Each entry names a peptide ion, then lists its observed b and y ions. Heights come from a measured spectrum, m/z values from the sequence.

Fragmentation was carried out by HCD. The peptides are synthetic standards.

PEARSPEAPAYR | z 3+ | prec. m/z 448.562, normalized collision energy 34
175.119|15.9 y1
227.103|7.2 b2
227.624|1.1 b4^2
253.640|29.3 y4^2
271.140|4.5 b5^2
289.158|2.2 y5^2
338.182|5.5 y2
384.188|20.2 b7^2
402.206|3.5 y7^2
409.219|12.4 y3
419.706|12.3 b8^2
454.241|2.0 b4
468.233|2.6 b9^2
503.751|1.6 b10^2
506.272|50.8 y4
523.773|2.9 y9^2
541.273|10.2 b5
559.291|62.2 y10^2
577.309|17.9 y5
623.812|100.0 y11^2
706.352|3.5 y6
767.368|14.6 b7
803.405|6.6 y7
838.405|9.0 b8
890.437|2.6 y8

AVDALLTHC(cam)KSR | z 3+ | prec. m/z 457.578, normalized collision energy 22
171.113|11.2 b2
175.119|0.5 y1
286.140|3.5 b3
344.171|0.9 y5^2
357.177|1.3 b4
394.695|2.5 y6^2
451.237|5.5 y7^2
470.261|0.4 b5
507.779|6.1 y8^2
543.298|11.8 y9^2
550.277|0.5 y4
600.811|100.0 y10^2
650.346|3.9 y11^2
687.336|1.0 y5
788.383|2.0 y6
901.467|0.5 y7

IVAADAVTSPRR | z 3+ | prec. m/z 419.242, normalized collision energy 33
175.119|15.5 y1
213.160|14.7 b2
214.640|0.5 y3^2
258.156|1.2 y4^2
284.197|1.7 b3
308.680|4.2 y5^2
331.220|0.4 y2
358.214|3.7 y6^2
393.733|47.7 y7^2
428.273|4.2 y3
451.246|12.0 y8^2
486.765|19.3 y9^2
515.305|4.8 y4
522.283|100.0 y10^2
541.298|1.0 b6
541.304|1.0 b11^2
571.817|25.8 y11^2
616.353|13.3 y5
715.421|4.8 y6
786.458|2.2 y7
901.485|2.3 y8
972.522|0.8 y9

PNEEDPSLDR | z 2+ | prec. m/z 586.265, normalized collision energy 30
175.119|15.1 y1
212.103|32.3 b2
290.146|3.4 y2
294.161|2.7 y5^2
341.146|16.6 b3
470.188|7.7 b4
585.215|21.5 b5
587.315|100.0 y5
702.342|23.5 y6
831.384|21.4 y7
960.427|30.9 y8
1074.470|31.8 y9

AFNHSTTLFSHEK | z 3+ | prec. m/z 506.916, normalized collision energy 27
147.113|3.1 y1
207.111|1.6 y3^2
219.113|7.5 b2
250.627|4.1 y4^2
276.155|7.1 y2
279.127|0.3 b5^2
324.161|26.9 y5^2
329.651|1.0 b6^2
333.156|0.9 b3
380.175|3.2 b7^2
380.703|13.0 y6^2
413.214|14.2 y3
431.227|5.5 y7^2
436.717|3.0 b8^2
470.215|3.4 b4
481.751|0.6 y8^2
500.246|50.9 y4
510.251|0.9 b9^2
525.267|2.8 y9^2
553.767|0.7 b10^2
557.247|4.0 b5
593.796|11.8 y10^2
622.296|3.4 b11^2
647.315|100.0 y5
650.818|30.0 y11^2
658.294|8.5 b6
686.818|4.0 b12^2
724.352|12.1 y12^2
759.342|29.7 b7
760.399|23.0 y6
861.446|6.0 y7
872.426|10.5 b8
962.494|1.7 y8
1019.495|0.9 b9
1049.526|3.8 y9
1106.526|0.9 b10

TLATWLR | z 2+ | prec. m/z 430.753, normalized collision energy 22
175.119|2.2 y1
215.139|36.5 b2
286.176|5.5 b3
288.169|0.3 y4^2
288.203|1.7 y2
323.687|1.1 y5^2
380.229|1.2 y6^2
387.224|1.0 b4
474.282|6.8 y3
573.303|0.6 b5
575.330|17.8 y4
646.367|100.0 y5
686.387|0.3 b6
759.451|2.7 y6

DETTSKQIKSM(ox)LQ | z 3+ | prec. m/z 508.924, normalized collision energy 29
147.076|93.6 y1
245.077|100.0 b2
260.160|12.9 y2
331.653|0.7 b6^2
346.124|13.0 b3
368.207|0.6 y6^2
395.682|1.1 b7^2
407.196|1.3 y3
447.172|1.7 b4
496.284|5.5 y8^2
534.204|1.7 b5
539.800|10.6 y9^2
559.788|3.9 b10^2
590.324|24.0 y10^2
622.323|14.2 y5
633.306|32.0 b11^2
640.848|96.5 y11^2
662.299|2.7 b6
689.848|15.6 b12^2
705.369|2.7 y12^2
735.407|7.6 y6
790.358|6.9 b7
863.466|4.7 y7
903.442|11.0 b8
991.560|0.6 y8
1031.537|1.2 b9
1078.593|1.1 y9